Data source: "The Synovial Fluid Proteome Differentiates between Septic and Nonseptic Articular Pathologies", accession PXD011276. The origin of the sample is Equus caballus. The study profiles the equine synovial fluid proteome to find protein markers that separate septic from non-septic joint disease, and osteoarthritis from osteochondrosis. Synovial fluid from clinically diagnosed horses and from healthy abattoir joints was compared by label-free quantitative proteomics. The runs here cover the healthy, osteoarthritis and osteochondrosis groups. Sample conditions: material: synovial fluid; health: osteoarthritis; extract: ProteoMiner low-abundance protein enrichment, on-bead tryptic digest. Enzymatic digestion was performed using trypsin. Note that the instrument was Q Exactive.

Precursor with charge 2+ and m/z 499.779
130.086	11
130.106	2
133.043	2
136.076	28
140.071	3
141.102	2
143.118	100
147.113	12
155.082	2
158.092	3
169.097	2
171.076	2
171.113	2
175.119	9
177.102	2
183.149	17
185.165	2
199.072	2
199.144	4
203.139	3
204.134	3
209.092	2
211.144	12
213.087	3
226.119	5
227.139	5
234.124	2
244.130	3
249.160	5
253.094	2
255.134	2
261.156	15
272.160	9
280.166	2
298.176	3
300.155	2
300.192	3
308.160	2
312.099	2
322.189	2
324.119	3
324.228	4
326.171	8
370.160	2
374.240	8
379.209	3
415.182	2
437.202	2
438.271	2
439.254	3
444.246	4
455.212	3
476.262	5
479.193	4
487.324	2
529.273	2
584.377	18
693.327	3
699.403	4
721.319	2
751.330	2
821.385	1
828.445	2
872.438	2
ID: (+57.02)-LEDPLLNK
Est. probability: 90%
PTMs: carbamidomethylation on the N-terminus | Formula: C44H75N11O15 | Theoretical neutral mass: 997.5444 Da | Taxon: Equus caballus | Precursor neutral mass: 997.543 Da | Order not shown by the fragments: none
Peak identities:
130.086 → y1-NH3
143.118 → a1
147.113 → y1
171.113 → b1
183.149 → int. PL-CO
211.144 → int. PL
213.087 → int. DP
244.130 → y2-NH3
261.156 → y2
272.160 → a2
300.155 → b2
324.228 → int. PLL
326.171 → int. DPL
374.240 → y3
415.182 → b3
438.271 → int. PLLN
439.254 → int. DPLL
455.212 → int. EDPL
487.324 → y4
584.377 → y5
699.403 → y6
828.445 → y7